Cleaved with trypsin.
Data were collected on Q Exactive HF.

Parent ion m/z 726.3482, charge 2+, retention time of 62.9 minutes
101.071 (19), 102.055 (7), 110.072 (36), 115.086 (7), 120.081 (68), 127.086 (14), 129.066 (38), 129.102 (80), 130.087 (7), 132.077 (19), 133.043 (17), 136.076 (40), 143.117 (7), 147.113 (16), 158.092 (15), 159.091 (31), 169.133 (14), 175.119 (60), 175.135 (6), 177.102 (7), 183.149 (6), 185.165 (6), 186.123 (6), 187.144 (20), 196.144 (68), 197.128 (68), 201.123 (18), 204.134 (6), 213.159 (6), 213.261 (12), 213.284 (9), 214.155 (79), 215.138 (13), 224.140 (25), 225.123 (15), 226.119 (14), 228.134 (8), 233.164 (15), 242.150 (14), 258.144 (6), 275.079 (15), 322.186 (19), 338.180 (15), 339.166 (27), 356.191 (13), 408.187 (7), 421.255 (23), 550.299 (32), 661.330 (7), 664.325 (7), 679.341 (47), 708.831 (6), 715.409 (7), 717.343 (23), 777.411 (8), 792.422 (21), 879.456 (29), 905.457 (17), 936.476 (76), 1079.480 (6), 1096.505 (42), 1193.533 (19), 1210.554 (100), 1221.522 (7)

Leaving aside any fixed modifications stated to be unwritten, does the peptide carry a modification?
Yes, the following: carbamidomethylation on C4.

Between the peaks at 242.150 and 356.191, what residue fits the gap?
The distance between the peaks is 114.041, which fits the residue mass of asparagine (N), 114.043.

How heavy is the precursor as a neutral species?
Applying (m/z − 1.00728) × 2 yields 1450.682 Da.

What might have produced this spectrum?
QINC(+57.02)GSIEEVFR, probability 99%

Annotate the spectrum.
| m/z | ion |
|---|---|
| 101.07 | a(1) |
| 102.06 | immonium E |
| 120.08 | immonium F |
| 133.04 | immonium C(cam) |
| 158.09 | y(1)-NH3 |
| 175.12 | y(1) |
| 201.12 | int(SI) |
| 214.16 | a(2) |
| 224.14 | b(2)-H2O |
| 225.12 | b(2)-NH3 |
| 228.13 | int(IN) |
| 242.15 | b(2) |
| 258.14 | int(GSI) |
| 275.08 | int(NC(+57.02)) |
| 322.19 | y(2) |
| 338.18 | b(3)-H2O |
| 339.17 | b(3)-NH3 |
| 356.19 | b(3) |
| 421.26 | y(3) |
| 550.30 | y(4) |
| 661.33 | y(5)-H2O |
| 679.34 | y(5) |
| 717.34 | p-H2O 2+ |
| 792.42 | y(6) |
| 879.46 | y(7) |
| 936.48 | y(8) |
| 1079.48 | y(9)-NH3 |
| 1096.51 | y(9) |
| 1193.53 | y(10)-NH3 |
| 1210.55 | y(10) |

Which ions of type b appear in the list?
b2 and b3.

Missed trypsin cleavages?
Missed cleavages: none.

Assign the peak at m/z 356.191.
The peak at m/z 356.191 is b(3): the first 3 residues (QIN), charge 1+.

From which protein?
NADH dehydrogenase [ubiquinone] 1 alpha subcomplex subunit 5 (DPMN_179215, A0A9D4EGQ4), residues 71 to 82.